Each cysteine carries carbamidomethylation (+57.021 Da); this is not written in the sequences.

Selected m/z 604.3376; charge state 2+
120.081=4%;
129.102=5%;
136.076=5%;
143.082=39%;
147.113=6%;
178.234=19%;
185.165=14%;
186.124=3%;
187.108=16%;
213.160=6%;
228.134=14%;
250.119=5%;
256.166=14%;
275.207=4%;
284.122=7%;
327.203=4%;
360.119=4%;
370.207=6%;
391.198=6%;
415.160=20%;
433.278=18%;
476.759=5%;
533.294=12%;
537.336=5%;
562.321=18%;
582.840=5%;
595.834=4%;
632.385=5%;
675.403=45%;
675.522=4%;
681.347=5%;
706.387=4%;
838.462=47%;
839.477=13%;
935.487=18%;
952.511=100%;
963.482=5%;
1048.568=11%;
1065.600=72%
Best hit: (+43.01)-VLNYIETGKK, 80%
Measured neutral mass: 1206.661 Da
Ion assignments:
ion	m/z
y1-H2O	129.102
imm. Y	136.076
b1	143.082
y1	147.113
GK internal	186.124
LN internal	228.134
b2	256.166
y2	275.207
b3	370.207
LNY internal	391.198
y4	433.278
y8²⁺	476.759
y9²⁺	533.294
y5	562.321
precursor-NH3²⁺	595.834
y6	675.403
y7	838.462
y8-NH3	935.487
y8	952.511
y9-NH3	1048.568
y9	1065.600

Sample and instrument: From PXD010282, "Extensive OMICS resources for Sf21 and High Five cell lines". Species listed for the study: Spodoptera frugiperda and Trichoplusia ni. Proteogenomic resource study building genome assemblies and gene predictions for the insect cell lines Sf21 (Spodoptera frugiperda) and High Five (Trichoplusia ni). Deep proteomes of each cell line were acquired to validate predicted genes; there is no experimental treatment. Conditions of this sample: strain: High Five; material: cells; extract: tryptic peptides, high pH reversed-phase prefractionated; method: MaxQuant Andromeda peak list, HCD FTMS. Proteolysis was carried out with trypsin. Fragment peaks have been charge-reduced to 1+ wherever their charge could be determined.